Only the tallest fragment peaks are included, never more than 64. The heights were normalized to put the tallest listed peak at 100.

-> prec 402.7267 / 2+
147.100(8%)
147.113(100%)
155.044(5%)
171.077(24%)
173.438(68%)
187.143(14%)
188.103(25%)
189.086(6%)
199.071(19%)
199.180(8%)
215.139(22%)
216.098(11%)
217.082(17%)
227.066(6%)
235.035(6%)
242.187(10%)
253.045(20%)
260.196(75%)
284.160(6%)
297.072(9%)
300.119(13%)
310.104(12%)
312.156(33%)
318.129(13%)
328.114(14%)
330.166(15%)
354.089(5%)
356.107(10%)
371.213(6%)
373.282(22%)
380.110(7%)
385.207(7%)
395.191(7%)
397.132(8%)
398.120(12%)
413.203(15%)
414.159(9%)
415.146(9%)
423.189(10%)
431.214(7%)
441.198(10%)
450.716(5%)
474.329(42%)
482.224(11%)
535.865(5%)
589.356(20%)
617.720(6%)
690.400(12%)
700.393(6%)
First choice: NTDTLIK, probability 99%
Molecular formula: C34H61N9O13; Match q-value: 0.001; Protein: GTPase Era (era, Q182C3); Organism: Clostridioides difficile; Observed mass: 803.439 Da; Order not fixed by the main ion series: none
Annotation: 147.113 -> y1; 260.196 -> y2; 373.282 -> y3; 474.329 -> y4; 589.356 -> y5; 690.400 -> y6; 216.098 -> b2; 242.187 -> y2-H2O; 199.071 -> b2-NH3; 414.159 -> b4-H2O; 415.146 -> b4-NH3; 188.103 -> a2; 187.143 -> int(TL-CO); 189.086 -> int(TD-CO); 215.139 -> int(TL); 217.082 -> int(TD); 300.119 -> int(TDT-H2O); 312.156 -> int(DTL-H2O); 318.129 -> int(TDT); 330.166 -> int(DTL); 431.214 -> int(TDTL)

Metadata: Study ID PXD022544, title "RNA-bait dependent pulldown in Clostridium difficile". Material from Clostridioides difficile 630 was analysed. Sample conditions: strain: 630; material: cell lysate; extract: RNA-bait pull-down eluate (streptavidin beads). Protease: trypsin. Recorded with HCD fragmentation (instrument: Orbitrap Fusion).